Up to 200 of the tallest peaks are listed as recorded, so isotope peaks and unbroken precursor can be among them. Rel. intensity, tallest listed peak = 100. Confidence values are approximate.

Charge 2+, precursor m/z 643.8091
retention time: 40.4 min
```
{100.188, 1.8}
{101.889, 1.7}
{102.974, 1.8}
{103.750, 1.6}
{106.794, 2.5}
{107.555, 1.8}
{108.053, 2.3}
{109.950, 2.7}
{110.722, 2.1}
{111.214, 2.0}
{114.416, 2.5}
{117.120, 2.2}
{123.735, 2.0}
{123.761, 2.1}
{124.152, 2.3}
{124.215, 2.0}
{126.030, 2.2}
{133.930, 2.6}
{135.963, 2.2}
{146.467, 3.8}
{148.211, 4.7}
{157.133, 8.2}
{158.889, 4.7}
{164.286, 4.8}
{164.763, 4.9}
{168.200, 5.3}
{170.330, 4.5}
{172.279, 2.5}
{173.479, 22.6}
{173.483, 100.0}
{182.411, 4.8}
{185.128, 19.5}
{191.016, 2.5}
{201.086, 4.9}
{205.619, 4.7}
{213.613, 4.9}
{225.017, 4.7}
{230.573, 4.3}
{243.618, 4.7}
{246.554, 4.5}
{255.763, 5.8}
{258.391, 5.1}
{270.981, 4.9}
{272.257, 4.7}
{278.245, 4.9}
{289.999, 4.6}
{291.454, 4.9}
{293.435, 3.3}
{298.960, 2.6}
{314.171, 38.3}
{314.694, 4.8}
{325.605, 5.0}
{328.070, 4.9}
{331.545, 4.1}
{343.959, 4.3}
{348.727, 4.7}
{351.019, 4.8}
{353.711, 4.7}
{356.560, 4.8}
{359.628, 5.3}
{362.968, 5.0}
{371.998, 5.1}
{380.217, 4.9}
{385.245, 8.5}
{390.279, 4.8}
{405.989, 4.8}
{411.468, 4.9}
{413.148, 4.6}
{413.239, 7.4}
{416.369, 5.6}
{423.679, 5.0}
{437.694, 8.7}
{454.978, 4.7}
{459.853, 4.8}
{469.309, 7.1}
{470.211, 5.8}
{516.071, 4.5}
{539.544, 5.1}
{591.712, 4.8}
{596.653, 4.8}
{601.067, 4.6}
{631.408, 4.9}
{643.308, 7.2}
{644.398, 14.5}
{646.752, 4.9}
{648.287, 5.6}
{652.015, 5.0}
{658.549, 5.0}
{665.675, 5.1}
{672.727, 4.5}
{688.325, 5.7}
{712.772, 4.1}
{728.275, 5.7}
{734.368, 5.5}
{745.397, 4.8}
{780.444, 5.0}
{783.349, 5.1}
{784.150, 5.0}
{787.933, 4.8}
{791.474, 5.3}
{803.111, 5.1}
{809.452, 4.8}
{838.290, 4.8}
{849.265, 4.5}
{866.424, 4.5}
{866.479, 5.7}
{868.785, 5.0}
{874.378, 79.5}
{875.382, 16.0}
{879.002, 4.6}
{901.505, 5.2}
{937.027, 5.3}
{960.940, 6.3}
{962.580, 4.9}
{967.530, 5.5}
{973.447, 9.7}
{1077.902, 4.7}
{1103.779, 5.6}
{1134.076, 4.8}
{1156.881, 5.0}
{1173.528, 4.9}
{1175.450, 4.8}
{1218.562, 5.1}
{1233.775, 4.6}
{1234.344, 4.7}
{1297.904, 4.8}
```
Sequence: LAEVPEEGAEDK
Confidence in the match: 90%
Modified residues: none
Formula: C54H87N13O23
Monoisotopic mass: 1285.6038 Da
Mass error: -0.1 ppm
Intensity explained: 25%
Bond coverage: 5 of 11
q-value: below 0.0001
Organism: Chlamydomonas reinhardtii
Neutral mass: 1285.604 Da
Order not shown by the fragments: P5-E6, E7-K12
Ion assignments: y6 = 648.287 | y8 = 874.378 | y8++ = 437.694 | y9 = 973.447 | y11 = 1173.528 | b2 = 185.128 | b3 = 314.171 | b4 = 413.239 | a2 = 157.133 | a4 = 385.245 | y8 M+1 = 875.382

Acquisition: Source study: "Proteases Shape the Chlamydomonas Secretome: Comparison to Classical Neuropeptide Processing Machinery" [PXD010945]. The analysed material came from Chlamydomonas reinhardtii. Sample conditions: material: soluble secretome of mating gametes; extract: SDS-PAGE gel slice, tryptic digest. Peptides were generated by digestion with trypsin. Spectra from Orbitrap Fusion, fragmentation method HCD.